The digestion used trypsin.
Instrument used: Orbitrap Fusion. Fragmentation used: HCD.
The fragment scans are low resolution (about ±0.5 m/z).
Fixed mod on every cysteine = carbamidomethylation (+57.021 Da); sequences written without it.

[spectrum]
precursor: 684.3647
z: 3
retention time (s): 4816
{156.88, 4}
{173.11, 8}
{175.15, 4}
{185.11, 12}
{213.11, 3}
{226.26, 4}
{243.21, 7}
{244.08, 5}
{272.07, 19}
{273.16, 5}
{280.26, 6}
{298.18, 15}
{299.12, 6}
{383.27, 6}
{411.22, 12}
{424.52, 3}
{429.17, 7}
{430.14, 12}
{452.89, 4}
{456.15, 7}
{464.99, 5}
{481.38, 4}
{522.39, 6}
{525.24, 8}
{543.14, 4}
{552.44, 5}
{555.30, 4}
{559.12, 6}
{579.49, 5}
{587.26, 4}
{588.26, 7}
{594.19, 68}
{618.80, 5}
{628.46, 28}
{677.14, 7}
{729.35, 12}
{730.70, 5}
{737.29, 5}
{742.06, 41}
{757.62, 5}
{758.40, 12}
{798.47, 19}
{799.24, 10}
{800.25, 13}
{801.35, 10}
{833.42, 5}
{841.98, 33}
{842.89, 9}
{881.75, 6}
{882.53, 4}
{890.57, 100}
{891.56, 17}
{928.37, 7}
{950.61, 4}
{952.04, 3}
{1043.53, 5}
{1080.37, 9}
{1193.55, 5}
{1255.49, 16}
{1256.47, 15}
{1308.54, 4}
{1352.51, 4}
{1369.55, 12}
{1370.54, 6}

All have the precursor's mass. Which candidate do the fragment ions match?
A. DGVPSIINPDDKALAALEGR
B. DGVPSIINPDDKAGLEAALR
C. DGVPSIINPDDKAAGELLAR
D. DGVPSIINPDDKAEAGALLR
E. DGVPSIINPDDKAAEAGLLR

B. Series b and y, matched ions: 19 for A, 22 for B, 18 for C, 19 for D and 19 for E.

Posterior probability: 0.99
Annotation: 156.88 y1-H2O, 173.11 b2, 175.15 y1, 185.11 b4++, 272.07 b3, 280.26 y5++, 430.14 y4, 456.15 b5, 522.39 y10++, 559.12 y5, 594.19 y17+++, 628.46 y12++, 729.35 y7, 742.06 y14++, 798.47 y15++, 800.25 y8, 841.98 y16++, 890.57 y17++, 928.37 y9, 1043.53 y10, 1255.49 y12, 1256.47 y12 iso1, 1352.51 y13-NH3, 1369.55 y13, 1370.54 y13 iso1